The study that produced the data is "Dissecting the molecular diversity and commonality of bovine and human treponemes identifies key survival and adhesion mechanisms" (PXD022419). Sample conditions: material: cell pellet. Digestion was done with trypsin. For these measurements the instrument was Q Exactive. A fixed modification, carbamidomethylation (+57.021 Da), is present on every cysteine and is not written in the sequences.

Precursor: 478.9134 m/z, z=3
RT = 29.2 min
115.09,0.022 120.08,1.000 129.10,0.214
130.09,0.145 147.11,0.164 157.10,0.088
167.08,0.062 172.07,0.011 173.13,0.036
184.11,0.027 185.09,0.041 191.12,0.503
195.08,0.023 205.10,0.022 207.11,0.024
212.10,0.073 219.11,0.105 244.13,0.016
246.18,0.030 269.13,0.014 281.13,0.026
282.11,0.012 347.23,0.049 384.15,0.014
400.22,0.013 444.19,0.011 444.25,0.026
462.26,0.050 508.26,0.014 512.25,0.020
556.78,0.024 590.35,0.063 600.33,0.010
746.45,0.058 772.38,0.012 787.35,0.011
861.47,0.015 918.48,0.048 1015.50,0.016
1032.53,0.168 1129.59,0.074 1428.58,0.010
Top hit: AFSPNGDGVKDTVK, 99%
Modifications: none | Formula: C62H99N17O22 | Cleavages seen: 11 of 13 | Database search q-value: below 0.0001 | Observed mass: 1433.718 Da | Residues the ladder does not order: A1-F2, G8-V9
Peak labels:
ion	m/z
imm F	120.08
a2	191.12
y1-H2O	129.10
y10	1032.53
y1	147.11
y1-NH3	130.09
b2	219.11
int(GV)	157.10
y11	1129.59
int(PN)	212.10
y5	590.35
int(SP-H2O)	167.08
y7	746.45
y4	462.26
y3	347.23
y9	918.48
int(SP)	185.09
y2	246.18
int(PN-CO)	184.11
y4-H2O	444.25
y11-NH3++	556.78
y10-NH3	1015.50
int(KD)	244.13
y8	861.47
int(PNG)	269.13
int(PNGD)	384.15
int(DGVK)	400.22
int(NG)	172.07